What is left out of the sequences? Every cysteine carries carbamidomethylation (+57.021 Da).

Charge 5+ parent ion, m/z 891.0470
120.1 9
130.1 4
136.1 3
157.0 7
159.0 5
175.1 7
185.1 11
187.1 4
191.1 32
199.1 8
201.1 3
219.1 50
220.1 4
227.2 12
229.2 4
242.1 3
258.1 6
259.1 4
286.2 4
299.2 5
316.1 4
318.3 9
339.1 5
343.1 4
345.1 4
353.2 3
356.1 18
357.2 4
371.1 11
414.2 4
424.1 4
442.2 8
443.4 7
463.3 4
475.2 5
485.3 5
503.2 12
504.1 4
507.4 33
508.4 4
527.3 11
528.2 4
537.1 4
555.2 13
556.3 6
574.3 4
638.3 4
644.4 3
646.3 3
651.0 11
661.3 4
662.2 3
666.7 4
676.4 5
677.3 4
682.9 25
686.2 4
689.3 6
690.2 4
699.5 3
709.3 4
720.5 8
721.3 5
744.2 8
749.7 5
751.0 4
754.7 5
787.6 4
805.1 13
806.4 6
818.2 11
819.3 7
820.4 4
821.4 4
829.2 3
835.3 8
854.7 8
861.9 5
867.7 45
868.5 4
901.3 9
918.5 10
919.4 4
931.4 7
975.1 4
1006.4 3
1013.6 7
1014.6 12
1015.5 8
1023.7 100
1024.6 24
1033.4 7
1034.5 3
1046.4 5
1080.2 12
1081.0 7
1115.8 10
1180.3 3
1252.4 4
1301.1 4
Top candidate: AFVPEEFWEIDANTTTPSGEALPLQVTHQNDKPFRPVNR
Match probability: 99%
Modifications: none | Elemental formula: C200H300N54O62 | Intensity explained: 46% | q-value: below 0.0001 | Residues whose order the peaks leave open: A1-F2, P4-W8, E9-T15, S18-G19, P23-L24, T27-D31, K32-R35, P36-N38
Peak identities: 175.1: y1, 485.3: y4, 1013.6: y8, 507.4: y8^2+, 805.1: y13^2+, 854.7: y14^2+, 918.5: y15^2+, 1023.7: y17^2+, 1080.2: y18^2+, 1115.8: y19^2+, 744.2: y19^3+, 1180.3: y20^2+, 835.3: y22^3+, 867.7: y23^3+, 901.3: y24^3+, 219.1: b2, 318.3: b3, 1006.4: b8, 371.1: y3-NH3, 201.1: b2-H2O, 191.1: a2, 120.1: imm(F), 159.0: imm(W)

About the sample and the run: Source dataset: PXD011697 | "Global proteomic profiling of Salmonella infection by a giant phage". Species of origin: Salmonella phage SPN3US. Sample conditions: material: cells; medium: M9CA medium with glucose. The protein sample was treated with trypsin for digestion. These spectra were measured on Orbitrap Fusion Lumos. Low-resolution MS/MS; allow 0.5 m/z on fragment masses.